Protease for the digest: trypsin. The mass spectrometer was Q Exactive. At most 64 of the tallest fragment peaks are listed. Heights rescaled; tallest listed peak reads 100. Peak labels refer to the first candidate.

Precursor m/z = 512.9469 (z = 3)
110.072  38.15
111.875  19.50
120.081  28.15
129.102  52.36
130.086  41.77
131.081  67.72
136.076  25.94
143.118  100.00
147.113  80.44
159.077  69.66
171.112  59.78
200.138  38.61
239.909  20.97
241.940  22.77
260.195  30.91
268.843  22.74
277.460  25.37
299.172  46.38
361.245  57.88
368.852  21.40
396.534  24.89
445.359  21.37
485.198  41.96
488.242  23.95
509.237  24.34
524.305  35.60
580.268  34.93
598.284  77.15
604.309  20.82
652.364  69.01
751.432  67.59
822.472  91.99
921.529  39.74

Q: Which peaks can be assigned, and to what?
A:
mz,ion
147.113,y1 +K
260.195,y2 +I
361.245,y3 +T
524.305,y4 +Y
652.364,y5 +Q
751.432,y6 +V
822.472,y7 +A
921.529,y8 +V
159.077,b2 +AS
129.102,y1-H2O
130.086,y1-NH3
485.198,b6-H2O
598.284,b7-H2O
131.081,a2
143.118,int VA-CO
171.112,int VA
299.172,int AVQ
136.076,Imm-Y

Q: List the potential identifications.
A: ASEGGTIVAVQYTIK 99%